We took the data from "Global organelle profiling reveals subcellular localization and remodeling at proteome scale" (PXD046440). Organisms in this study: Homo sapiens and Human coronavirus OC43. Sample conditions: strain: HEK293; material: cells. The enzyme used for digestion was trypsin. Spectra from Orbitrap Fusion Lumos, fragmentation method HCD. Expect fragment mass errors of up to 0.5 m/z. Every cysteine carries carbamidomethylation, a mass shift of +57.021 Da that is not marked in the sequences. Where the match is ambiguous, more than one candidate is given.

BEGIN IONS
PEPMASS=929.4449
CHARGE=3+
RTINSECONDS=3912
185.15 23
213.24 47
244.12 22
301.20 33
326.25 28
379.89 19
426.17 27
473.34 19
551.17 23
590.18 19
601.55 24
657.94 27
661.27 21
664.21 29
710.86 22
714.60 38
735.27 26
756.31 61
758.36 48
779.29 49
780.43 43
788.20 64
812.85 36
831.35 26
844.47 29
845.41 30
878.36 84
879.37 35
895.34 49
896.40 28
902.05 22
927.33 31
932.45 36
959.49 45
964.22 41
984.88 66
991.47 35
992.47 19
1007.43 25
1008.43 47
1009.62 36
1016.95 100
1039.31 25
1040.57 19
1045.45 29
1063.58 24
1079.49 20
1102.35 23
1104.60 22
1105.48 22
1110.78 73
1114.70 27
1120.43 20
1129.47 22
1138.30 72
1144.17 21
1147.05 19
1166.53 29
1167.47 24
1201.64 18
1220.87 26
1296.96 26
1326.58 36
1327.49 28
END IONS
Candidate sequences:
- VLIFTSPCSVDQLCSALCSM[Oxidation]LSGPK (very high)
Modifications: oxidation on M20
Monoisotopic mass: 2785.3159 Da
Intensity explained: 41%
Cleavages seen: 14 of 24
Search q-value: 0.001
From protein: Tuberin (TSC2, P49815)
Organism: Homo sapiens
Residues the ladder does not order: V1-L2, T5-S6, C8-V10, D11-L13, S19-S22, P24-K25
Fragment ions: {"244.12": "y2 +PK", "301.20": "y3 +G", "735.27": "y7", "895.34": "y8 +C", "1008.43": "y9 +L", "1079.49": "y10 +A", "1166.53": "y11 +S", "1326.58": "y12 +C", "664.21": "y12(2+)", "1063.58": "y19(2+)", "213.24": "b2 +VL", "326.25": "b3 +I", "473.34": "b4 +F", "661.27": "b6 +TS", "758.36": "b7 +P", "379.89": "b7(2+)", "1104.60": "b10 +CSV", "878.36": "y8-NH3", "991.47": "y9-NH3", "1201.64": "b11-H2O", "845.41": "b15-H2O(2+)", "185.15": "a2", "879.37": "y8-NH3 13C", "896.40": "y8 13C", "992.47": "y9-NH3 13C", "1009.62": "y9 13C", "1167.47": "y11 13C", "1327.49": "y12 13C"}